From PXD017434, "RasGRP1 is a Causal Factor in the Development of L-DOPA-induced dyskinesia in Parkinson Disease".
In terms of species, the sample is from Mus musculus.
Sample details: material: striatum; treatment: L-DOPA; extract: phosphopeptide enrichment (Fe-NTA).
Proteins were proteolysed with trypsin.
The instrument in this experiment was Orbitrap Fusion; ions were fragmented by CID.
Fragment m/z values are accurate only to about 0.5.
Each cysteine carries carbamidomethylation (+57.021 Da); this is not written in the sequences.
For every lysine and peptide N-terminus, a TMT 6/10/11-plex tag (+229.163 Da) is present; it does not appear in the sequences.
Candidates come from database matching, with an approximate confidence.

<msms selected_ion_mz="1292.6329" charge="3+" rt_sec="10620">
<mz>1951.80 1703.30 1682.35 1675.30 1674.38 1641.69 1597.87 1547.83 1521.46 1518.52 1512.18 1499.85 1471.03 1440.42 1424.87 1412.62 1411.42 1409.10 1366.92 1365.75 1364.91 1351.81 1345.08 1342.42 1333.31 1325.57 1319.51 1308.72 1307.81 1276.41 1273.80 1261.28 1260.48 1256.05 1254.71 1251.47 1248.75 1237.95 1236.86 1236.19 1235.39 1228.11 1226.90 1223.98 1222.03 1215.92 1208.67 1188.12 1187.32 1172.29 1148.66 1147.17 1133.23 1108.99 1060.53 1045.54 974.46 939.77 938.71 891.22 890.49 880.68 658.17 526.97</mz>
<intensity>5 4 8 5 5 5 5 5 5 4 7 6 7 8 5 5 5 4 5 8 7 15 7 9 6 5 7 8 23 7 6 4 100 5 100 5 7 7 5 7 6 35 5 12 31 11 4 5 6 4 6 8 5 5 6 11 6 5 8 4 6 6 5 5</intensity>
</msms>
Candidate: TEATQGLDYVPSAGTIS[Phospho]PT[Phospho]SSLEEDKGFK 0.25; TEATQGLDYVPS[Phospho]AGTIS[Phospho]PTSSLEEDKGFK 0.10; TEATQGLDYVPSAGTIS[Phospho]PTSS[Phospho]LEEDKGFK 0.10; TEATQGLDYVPSAGTIS[Phospho]PTS[Phospho]SLEEDKGFK 0.10
Localization is not certain.
Peak annotations for the leading candidate: y5++ (526.97); b8 (1045.54); b9 (1208.67); y19-H3PO4++ (1236.19); b10 (1307.81); b10 isotope (1308.72); y22-H3PO4++ (1424.87); y10 (1597.87)